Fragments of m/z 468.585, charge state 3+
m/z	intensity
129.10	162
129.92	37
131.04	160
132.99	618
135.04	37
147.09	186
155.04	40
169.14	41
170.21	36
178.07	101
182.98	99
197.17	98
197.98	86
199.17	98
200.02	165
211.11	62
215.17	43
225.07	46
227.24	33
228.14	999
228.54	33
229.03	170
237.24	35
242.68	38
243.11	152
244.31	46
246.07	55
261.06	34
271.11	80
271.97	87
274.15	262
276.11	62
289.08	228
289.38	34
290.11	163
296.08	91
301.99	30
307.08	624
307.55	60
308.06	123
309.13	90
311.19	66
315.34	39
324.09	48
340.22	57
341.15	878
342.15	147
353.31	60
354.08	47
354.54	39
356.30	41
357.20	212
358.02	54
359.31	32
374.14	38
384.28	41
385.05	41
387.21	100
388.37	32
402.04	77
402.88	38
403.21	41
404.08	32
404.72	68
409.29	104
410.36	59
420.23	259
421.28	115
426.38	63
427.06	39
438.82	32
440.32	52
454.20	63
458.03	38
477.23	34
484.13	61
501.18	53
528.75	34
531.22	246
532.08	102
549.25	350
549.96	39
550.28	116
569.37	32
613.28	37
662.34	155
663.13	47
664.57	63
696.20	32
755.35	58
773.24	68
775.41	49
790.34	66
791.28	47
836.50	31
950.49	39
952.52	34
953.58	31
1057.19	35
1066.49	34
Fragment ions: 147.09 [y1 +K] | 307.08 [y2 +C(cam)] | 420.23 [y3 +I] | 549.25 [y4 +E] | 662.34 [y5 +I] | 790.34 [y6 +Q] | 950.49 [y7 +C(cam)] | 228.14 [b2 +IN] | 341.15 [b3 +L] | 454.20 [b4 +L] | 129.10 [y1-H2O] | 289.08 [y2-H2O] | 531.22 [y4-H2O] | 532.08 [y4-H2O M+1]
Matches:
1) INLLC(cam)QIEIC(cam)K (99%)
Modified residues: carbamidomethylation on C5 and carbamidomethylation on C10
Molecular formula: C60H106N16O18S2
Calculated monoisotopic mass: 1402.7312 Da
Cleavages seen: 9 of 10
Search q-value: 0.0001
Organism: Mus musculus
Neutral mass: 1402.733 Da

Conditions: The sample under study is from Mus musculus. Peptides were generated by digestion with trypsin. Fragment tolerance: 0.5 m/z.